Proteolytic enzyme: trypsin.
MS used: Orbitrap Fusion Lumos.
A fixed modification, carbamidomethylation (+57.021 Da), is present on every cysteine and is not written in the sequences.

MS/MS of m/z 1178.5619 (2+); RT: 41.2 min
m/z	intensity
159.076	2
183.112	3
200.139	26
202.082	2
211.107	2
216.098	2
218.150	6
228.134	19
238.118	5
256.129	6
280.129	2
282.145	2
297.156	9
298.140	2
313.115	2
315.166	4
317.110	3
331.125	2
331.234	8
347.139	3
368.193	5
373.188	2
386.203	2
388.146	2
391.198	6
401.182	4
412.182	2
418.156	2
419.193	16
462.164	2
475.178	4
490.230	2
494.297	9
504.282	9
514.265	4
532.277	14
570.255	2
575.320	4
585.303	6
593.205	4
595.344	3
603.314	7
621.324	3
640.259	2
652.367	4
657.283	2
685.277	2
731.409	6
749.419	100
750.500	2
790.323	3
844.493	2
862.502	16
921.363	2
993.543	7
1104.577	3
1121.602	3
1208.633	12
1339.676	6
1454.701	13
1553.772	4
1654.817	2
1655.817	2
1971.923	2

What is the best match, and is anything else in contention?
#1 NISASNDTVDMSQMLPGTYIAK (0.99)

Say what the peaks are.
* 159.076 = SA internal
* 200.139 = a2+
* 202.082 = SN internal
* 211.107 = b2-NH3+
* 216.098 = SQ internal
* 218.150 = y2+
* 228.134 = b2+
* 238.118 = PGT-H2O internal
* 256.129 = PGT internal
* 297.156 = b3-H2O+
* 298.140 = b3-NH3+
* 313.115 = NDT-H2O internal
* 315.166 = b3+
* 317.110 = SND internal
* 331.125 = NDT internal
* 331.234 = y3+
* 347.139 = MSQ internal
* 368.193 = b4-H2O+
* 373.188 = QML internal
* 386.203 = b4+
* 388.146 = ASND internal
* 418.156 = SNDT internal
* 419.193 = PGTY internal
* 462.164 = DMSQ internal
* 494.297 = y4+
* 532.277 = PGTYI internal
* 570.255 = b6-NH3+
* 595.344 = y5+
* 603.314 = PGTYIA internal
* 652.367 = y6+
* 685.277 = b7-NH3+
* 731.409 = y7-H2O+
* 749.419 = y7+
* 844.493 = y8-H2O+
* 862.502 = y8+
* 993.543 = y9+
* 1104.577 = y10-NH3+
* 1121.602 = y10+
* 1208.633 = y11+
* 1339.676 = y12+
* 1454.701 = y13+
* 1553.772 = y14+
* 1654.817 = y15+
* 1655.817 = y15+ isotope

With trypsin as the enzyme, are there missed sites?
It has none.

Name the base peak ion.
m/z 749.419 is due to y7+, that is, the last 7 residues (PGTYIAK), charge 1+.